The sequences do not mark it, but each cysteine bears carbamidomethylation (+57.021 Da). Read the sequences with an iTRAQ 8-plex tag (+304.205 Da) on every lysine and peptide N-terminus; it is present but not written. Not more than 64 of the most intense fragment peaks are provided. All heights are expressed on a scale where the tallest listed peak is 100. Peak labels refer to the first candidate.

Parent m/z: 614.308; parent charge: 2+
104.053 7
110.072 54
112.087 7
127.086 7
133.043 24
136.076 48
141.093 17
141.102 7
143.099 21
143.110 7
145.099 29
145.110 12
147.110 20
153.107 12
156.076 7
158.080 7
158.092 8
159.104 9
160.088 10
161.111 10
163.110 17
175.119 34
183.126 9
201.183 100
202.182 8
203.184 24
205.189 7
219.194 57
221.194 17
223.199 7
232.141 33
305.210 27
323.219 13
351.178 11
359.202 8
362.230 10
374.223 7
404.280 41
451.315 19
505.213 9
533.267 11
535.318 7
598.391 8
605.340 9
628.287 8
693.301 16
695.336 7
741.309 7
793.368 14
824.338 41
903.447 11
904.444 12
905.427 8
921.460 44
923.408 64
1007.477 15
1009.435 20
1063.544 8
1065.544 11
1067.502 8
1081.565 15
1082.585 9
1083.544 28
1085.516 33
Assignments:
175.12,y1
232.14,y2
533.27,y5
693.30,y6
824.34,y7
404.28,b1
535.32,b2
158.09,y1-NH3
104.05,M immonium
112.09,R-NH3 immonium
133.04,C(cam) immonium
305.21,tag ion
Best match: VMCATEGR - 98%
Mods: only the fixed ones; Elemental formula: C42[13C]7H86N15[15N]O16S2; Bond coverage: 5 of 7; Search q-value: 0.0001; From protein: VWFD domain-containing protein (C7M84_006716, A0A423TE88); Species: Penaeus vannamei; Order not shown by the fragments: A4-E6

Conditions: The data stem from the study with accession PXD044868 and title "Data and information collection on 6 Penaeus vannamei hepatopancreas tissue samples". The sample derives from Penaeus vannamei. Sample conditions: material: hepatopancreas; treatment: white spot syndrome virus infection; time: 12 h post infection. Enzyme: trypsin. MS used: Q Exactive HF.